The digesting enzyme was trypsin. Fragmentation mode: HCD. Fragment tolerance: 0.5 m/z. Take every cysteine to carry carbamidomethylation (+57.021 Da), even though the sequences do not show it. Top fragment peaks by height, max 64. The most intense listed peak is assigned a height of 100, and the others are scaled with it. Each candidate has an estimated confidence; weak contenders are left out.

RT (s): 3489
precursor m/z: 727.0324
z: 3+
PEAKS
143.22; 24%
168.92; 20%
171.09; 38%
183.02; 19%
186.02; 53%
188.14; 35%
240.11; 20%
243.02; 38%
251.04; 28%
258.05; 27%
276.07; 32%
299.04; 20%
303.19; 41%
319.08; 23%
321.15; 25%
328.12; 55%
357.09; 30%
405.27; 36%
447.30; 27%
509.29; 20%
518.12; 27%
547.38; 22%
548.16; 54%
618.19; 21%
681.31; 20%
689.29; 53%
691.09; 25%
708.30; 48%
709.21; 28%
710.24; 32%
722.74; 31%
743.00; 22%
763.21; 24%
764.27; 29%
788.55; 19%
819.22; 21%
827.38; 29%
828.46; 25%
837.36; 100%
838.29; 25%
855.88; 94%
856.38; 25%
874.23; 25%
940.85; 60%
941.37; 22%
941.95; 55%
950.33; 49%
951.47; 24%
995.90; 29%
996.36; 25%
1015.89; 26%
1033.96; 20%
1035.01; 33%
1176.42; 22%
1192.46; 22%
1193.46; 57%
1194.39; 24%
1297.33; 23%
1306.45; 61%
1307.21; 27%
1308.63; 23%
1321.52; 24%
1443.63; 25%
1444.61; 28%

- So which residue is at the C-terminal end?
  K, that is, lysine.

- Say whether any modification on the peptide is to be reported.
  No, nothing to report.

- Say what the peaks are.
  276.07 [y2+]; 447.30 [y4+]; 548.16 [y5+]; 708.30 [y6+]; 837.36 [y7+]; 950.33 [y8+]; 1193.46 [y10+]; 1306.45 [y11+]; 1443.63 [y12+]; 722.74 [y12++]; 827.38 [y14++]; 855.88 [y15++]; 940.85 [y17++]; 1033.96 [y19++]; 689.29 [y19+++]; 171.09 [b2+]; 299.04 [b3+]; 258.05 [y2-H2O+]; 819.22 [y7-H2O+]; 1176.42 [y10-NH3+]; 995.90 [y18-H2O++]; 509.29 [b6-NH3+]; 328.12 [a4+]; 709.21 [y6+ isotope]; 838.29 [y7+ isotope]; 951.47 [y8+ isotope]; 1194.39 [y10+ isotope]

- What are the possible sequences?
  LGQGIGPIHLNEIECTGNEK [near certain, 99%]

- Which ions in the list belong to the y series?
  y2, y4, y5, y6, y7, y8, y10, y11, y12, y14, y15, y17 and y19.

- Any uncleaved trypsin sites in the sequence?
  Zero missed sites.

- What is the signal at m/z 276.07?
  The peak at m/z 276.07 is assigned to y2+, which represents the last 2 residues (EK), charge 1+.

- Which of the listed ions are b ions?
  b2 and b3.